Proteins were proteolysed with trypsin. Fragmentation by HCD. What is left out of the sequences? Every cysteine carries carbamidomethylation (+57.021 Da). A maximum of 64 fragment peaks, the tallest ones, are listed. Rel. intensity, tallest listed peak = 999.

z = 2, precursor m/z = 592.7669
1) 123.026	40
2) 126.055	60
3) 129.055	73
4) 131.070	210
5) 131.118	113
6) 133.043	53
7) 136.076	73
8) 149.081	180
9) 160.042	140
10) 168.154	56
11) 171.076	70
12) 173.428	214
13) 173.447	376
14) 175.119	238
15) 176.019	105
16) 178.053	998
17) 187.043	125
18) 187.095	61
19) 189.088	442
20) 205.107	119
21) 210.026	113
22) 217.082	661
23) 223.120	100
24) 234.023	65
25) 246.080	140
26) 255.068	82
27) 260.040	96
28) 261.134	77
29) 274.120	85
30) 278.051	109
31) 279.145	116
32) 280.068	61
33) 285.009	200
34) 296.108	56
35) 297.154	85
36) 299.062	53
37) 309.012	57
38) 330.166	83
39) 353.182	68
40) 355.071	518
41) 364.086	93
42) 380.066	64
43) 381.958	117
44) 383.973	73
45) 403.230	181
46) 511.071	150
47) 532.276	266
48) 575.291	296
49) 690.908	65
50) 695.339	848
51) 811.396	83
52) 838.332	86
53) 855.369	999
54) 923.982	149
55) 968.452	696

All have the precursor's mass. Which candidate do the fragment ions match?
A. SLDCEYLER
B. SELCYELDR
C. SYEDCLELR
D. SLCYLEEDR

Pick B, SELCYELDR. In terms of matched b and y ions, the counts are 1 for A, 8 for B, 1 for C and 1 for D.

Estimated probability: 99%
Peak annotations: {"y6": 855.37, "y5": 695.34, "y7": 968.45, "b2": 217.08, "a2": 189.09, "y4": 532.28, "y1": 175.12, "y3": 403.23, "y6-NH3": 838.33, "int LC": 274.12, "b3": 330.17, "immonium Y": 136.08, "immonium C(cam)": 133.04}